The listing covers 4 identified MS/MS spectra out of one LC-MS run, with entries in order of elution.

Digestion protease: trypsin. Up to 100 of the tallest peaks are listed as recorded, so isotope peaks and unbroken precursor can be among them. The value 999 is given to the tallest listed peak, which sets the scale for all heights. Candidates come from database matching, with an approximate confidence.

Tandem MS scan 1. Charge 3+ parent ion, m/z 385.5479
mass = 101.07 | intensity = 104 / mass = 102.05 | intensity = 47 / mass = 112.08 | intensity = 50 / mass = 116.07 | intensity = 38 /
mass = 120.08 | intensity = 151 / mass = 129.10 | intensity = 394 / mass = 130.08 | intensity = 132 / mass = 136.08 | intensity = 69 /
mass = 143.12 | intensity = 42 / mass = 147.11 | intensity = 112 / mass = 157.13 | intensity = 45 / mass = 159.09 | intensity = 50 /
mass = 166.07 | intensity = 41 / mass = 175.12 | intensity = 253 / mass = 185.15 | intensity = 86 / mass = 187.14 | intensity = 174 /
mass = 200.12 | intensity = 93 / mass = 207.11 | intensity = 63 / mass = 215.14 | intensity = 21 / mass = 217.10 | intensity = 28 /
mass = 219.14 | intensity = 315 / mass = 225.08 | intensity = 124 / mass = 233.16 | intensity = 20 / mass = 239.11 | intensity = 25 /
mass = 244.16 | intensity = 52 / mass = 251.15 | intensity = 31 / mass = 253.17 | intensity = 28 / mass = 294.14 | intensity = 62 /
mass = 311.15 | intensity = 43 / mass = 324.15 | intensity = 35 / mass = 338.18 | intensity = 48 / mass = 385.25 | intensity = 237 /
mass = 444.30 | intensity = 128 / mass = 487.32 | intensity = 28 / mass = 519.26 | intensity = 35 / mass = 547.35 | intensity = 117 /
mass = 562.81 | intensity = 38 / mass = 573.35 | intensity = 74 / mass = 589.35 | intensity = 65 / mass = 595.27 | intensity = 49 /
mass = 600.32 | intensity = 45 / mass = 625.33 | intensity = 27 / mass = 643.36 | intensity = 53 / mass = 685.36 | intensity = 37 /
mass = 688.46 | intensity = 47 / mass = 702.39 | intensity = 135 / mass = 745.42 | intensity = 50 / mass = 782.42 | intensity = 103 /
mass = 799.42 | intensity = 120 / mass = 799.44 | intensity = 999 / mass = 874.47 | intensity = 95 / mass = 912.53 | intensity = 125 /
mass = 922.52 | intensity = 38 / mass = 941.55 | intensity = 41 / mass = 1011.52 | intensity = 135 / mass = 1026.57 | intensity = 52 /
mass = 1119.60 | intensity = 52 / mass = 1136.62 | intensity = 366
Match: QNIPEELRR
Est. probability: 99%
Next best: none in contention
Peak assignments:
a1 101.07
y1 175.12
b3-H2O 338.18
y3 444.30
y4 573.35
internal PEELR 625.33
y5-NH3 685.36
y5 702.39
y6-NH3 782.42
y6 799.44
y7 912.53
y8 1026.57

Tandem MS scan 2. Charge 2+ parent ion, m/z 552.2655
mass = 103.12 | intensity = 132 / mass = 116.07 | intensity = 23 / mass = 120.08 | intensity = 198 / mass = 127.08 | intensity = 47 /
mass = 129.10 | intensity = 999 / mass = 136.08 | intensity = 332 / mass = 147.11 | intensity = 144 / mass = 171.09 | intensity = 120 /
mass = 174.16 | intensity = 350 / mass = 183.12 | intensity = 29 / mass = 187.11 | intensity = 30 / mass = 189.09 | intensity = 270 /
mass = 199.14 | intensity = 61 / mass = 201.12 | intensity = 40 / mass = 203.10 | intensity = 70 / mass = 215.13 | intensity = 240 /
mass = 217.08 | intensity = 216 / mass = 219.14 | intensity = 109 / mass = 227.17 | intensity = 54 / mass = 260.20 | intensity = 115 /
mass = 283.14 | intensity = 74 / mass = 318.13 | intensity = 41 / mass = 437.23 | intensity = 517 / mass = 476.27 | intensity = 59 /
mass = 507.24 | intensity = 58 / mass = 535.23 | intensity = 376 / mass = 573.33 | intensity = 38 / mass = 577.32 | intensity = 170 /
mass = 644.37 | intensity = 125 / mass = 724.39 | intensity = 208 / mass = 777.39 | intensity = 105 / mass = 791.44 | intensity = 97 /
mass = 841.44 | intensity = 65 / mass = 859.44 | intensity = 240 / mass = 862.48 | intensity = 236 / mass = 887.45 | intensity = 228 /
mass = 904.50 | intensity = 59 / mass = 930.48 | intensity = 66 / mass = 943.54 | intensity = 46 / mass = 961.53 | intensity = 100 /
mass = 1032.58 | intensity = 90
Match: SEYFTTDLK
Est. probability: 99%
Next best: none in contention
Peak assignments:
Imm-F 120.08
y1-H2O 129.10
Imm-Y 136.08
a2 189.09
b2 217.08
y2 260.20
internal TTD 318.13
y4 476.27
y5 577.32
y6 724.39
y7 887.45

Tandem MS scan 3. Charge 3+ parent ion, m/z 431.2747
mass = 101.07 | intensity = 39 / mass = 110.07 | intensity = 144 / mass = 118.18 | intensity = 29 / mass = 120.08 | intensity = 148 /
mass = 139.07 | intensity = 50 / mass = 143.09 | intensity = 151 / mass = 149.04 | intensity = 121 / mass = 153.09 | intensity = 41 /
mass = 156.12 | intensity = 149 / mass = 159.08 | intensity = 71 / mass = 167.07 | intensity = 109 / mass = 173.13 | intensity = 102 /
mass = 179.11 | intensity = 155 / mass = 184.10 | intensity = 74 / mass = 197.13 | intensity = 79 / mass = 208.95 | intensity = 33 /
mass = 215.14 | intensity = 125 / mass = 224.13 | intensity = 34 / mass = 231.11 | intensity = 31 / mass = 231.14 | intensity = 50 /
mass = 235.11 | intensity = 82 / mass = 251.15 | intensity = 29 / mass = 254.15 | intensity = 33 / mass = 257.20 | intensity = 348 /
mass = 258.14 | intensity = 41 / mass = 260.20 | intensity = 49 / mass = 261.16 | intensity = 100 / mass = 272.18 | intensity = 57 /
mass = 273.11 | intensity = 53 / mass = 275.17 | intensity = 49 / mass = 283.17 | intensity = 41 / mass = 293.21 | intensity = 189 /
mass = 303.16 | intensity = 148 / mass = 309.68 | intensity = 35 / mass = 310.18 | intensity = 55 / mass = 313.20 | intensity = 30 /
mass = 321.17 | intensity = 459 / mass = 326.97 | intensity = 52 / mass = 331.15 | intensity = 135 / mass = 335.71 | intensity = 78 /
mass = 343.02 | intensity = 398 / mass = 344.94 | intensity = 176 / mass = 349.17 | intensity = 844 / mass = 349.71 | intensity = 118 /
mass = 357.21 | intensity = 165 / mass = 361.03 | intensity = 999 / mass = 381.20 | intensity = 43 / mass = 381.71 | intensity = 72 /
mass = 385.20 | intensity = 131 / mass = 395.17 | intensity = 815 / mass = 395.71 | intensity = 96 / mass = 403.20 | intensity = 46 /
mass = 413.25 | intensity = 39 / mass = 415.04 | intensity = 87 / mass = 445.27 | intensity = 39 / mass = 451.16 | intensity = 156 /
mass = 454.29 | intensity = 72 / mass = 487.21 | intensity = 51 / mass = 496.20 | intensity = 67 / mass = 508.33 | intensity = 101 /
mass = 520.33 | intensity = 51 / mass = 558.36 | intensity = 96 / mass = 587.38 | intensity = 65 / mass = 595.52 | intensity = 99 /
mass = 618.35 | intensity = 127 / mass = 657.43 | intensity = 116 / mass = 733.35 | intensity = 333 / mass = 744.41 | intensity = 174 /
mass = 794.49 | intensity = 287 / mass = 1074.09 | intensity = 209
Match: ASLLIHVLVAQK
Est. probability: 90%
Next best: none in contention
Peak assignments:
Imm-Q 101.07
Imm-H 110.07
b2 159.08
b3-H2O 254.15
y2-NH3 258.14
y8++ 454.29
y5 558.36
y6 657.43
y7 794.49

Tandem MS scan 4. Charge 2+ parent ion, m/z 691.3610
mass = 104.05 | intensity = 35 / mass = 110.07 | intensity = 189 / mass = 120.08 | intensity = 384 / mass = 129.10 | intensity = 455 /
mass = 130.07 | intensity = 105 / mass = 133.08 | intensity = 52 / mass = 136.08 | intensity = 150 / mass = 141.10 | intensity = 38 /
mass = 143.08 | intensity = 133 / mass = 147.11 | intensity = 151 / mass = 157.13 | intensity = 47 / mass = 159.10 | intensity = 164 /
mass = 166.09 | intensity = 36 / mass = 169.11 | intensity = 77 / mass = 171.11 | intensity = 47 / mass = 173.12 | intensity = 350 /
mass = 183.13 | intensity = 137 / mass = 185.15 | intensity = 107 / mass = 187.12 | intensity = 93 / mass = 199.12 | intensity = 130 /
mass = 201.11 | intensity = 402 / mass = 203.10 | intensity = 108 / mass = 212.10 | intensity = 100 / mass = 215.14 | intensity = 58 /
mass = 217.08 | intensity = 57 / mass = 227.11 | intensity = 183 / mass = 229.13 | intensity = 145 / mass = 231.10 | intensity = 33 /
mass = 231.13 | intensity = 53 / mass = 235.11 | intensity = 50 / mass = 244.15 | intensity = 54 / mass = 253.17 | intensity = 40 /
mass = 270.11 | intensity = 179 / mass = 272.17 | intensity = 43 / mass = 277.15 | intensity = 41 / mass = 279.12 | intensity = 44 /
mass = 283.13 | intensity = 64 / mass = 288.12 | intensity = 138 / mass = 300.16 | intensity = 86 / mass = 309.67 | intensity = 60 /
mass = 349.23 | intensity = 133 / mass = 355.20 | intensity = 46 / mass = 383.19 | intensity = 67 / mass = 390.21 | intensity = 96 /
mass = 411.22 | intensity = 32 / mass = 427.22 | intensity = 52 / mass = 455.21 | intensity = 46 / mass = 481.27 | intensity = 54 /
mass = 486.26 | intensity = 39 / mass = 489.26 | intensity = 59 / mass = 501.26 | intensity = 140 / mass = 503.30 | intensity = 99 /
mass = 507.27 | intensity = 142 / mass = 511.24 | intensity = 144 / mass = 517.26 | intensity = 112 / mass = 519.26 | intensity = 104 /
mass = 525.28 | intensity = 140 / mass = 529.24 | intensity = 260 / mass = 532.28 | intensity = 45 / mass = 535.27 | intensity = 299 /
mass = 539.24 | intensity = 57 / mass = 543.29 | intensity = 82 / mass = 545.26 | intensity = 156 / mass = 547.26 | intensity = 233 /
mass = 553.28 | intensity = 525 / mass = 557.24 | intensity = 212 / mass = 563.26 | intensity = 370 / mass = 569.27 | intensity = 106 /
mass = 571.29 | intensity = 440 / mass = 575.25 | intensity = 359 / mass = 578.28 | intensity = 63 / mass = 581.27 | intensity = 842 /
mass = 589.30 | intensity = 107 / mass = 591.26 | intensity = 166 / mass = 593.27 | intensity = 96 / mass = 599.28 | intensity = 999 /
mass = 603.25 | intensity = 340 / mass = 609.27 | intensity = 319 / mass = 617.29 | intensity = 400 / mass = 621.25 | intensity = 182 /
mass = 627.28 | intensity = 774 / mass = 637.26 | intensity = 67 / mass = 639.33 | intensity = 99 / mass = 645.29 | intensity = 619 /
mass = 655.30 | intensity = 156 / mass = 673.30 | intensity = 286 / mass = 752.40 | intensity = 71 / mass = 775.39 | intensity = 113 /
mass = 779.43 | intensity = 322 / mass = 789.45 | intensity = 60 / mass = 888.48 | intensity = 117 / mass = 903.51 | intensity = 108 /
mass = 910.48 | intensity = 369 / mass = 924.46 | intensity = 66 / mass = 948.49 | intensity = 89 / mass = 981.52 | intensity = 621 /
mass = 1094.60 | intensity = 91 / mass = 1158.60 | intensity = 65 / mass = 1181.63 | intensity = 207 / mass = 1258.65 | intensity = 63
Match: AESIAMYLITNR
Est. probability: 90%
Next best: none in contention
Peak assignments:
Imm-M 104.05
Imm-Y 136.08
b3-H2O 270.11
b3 288.12
b4-H2O 383.19
y3 390.21
y4-NH3 486.26
y4 503.30
y6 779.43
y7 910.48
y8 981.52
y9 1094.60
y10 1181.63